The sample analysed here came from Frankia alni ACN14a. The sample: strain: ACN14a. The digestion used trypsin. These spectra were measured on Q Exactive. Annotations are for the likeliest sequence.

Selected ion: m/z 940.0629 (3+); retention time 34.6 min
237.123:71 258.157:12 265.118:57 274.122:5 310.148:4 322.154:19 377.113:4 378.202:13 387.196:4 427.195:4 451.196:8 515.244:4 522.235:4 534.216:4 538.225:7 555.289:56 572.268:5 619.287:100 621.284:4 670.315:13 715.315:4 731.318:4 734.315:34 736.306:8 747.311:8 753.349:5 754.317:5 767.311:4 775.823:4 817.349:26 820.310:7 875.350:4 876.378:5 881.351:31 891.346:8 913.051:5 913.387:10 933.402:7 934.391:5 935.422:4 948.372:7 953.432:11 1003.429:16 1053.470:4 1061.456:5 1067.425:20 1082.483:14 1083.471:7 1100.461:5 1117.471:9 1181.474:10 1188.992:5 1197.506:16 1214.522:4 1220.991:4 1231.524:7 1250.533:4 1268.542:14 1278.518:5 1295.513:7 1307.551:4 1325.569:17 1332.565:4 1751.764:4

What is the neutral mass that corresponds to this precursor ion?
2817.167 Da, obtained as 3 × (m/z − 1.00728).

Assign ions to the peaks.
619.29 y5, 237.12 a2, 265.12 b2, 555.29 y5-64, 734.32 y6, 881.35 y7, 817.35 y7-64, 1067.43 y8, 322.15 y2, 1325.57 b12, 1003.43 y8-64, 1197.51 b10, 1268.54 b11, 1082.48 b9, 670.32 y6-64, 378.20 b3, 258.16 y2-64, 953.43 b8, 1181.47 y9, 1117.47 y9-64, 451.20 y3, 747.31 y12^2+, 736.31 b6-18, 1231.52 y10-64, 1295.51 y10, 538.23 b4, 934.39 precursor-17^3+, 1100.46 b19^2+, 876.38 b16^2+, 1188.99 y21-64^2+, 754.32 b6, 274.12 int(IC(+57.02)), 1751.76 b16, 1220.99 y21^2+, 310.15 y5^2+, 767.31 y13-17^2+, 715.32 y12-64^2+, 935.42 b8-18, 1332.57 y11-64, 522.24 y4, 377.11 int(C(+57.02)SE), 427.20 int(PTNN), 534.22 y8^2+, 1307.55 b12-18, 1250.53 b11-18, 775.82 y13^2+, 387.20 y3-64

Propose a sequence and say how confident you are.
TYIC(+57.02)SEKAEDAGPTNNWM(+15.99)DPAEM(+15.99)R [very strong]

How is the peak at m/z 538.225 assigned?
The ion observed at m/z 538.225 is b4. It represents the first 4 residues (TYIC), charge 1+.